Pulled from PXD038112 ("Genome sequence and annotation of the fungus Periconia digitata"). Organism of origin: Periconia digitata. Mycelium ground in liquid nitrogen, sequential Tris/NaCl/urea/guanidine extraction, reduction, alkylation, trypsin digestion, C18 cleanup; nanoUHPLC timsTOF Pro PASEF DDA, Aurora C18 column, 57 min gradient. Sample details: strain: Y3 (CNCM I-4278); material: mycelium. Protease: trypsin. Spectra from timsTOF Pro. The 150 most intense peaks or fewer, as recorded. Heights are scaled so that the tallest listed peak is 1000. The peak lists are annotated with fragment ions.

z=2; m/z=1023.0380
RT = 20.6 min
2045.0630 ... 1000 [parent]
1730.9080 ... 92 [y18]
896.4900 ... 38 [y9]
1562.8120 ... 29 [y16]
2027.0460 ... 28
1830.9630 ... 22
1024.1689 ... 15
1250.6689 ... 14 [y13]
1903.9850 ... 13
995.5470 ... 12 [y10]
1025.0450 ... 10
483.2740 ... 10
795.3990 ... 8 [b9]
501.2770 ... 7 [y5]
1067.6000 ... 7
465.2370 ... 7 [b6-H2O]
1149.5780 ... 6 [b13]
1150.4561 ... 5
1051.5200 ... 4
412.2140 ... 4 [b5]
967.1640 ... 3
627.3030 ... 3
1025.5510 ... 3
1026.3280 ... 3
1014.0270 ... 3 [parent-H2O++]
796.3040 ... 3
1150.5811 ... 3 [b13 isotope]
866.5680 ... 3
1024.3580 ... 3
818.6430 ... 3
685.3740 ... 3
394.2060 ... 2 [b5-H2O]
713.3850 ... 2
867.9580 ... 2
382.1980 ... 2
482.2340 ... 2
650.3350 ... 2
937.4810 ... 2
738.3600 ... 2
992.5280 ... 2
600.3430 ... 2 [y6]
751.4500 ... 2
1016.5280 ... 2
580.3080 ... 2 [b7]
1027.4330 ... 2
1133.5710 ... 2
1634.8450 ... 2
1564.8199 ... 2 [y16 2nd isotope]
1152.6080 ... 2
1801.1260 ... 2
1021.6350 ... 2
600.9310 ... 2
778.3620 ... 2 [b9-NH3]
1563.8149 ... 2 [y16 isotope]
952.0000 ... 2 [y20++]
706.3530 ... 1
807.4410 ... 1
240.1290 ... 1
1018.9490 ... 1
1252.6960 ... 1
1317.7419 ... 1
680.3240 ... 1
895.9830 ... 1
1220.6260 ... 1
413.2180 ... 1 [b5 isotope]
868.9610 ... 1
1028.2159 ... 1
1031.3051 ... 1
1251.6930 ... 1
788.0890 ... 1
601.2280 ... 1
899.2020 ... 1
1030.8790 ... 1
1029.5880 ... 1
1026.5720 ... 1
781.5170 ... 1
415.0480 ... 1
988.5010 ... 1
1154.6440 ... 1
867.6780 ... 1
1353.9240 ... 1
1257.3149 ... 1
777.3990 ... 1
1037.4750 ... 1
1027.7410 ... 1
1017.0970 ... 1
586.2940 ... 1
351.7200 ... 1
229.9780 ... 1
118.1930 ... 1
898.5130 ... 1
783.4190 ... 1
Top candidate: AAATPAPSQPSAVPAQVSAPAR (60%)
Neutral mass: 2044.061 Da